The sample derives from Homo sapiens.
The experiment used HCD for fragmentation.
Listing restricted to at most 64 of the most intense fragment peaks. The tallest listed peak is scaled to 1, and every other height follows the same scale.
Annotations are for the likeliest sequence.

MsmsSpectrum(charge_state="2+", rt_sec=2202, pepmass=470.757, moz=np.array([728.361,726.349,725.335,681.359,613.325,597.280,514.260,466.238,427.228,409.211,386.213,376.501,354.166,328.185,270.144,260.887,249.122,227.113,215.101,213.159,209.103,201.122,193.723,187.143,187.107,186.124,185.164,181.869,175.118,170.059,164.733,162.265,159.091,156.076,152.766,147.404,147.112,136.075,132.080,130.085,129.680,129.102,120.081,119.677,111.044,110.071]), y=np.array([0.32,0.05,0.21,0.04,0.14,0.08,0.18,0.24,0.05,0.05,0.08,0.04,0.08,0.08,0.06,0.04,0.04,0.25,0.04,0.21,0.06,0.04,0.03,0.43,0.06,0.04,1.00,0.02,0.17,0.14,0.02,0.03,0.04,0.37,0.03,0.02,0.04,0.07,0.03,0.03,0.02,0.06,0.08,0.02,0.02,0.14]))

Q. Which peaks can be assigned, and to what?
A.
- y1 +H, 156.076
- y2 +A, 227.113
- y4 +SL, 427.228
- y5 +S, 514.260
- y6 +V, 613.325
- y7 +N(+0.98), 728.361
- b2 +IV, 213.159
- b3 +N(+0.98), 328.185
- y2-H2O, 209.103
- a2, 185.164
- int. VS, 187.107
- int. SL, 201.122
- int. VN(+0.98), 215.101
- Imm-H, 110.071

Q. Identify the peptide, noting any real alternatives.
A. IVN(+0.98)VSSLAH (confidence 99%)

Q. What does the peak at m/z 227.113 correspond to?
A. Peak m/z 227.113 -> y2: the last 2 residues (AH), charge 1+.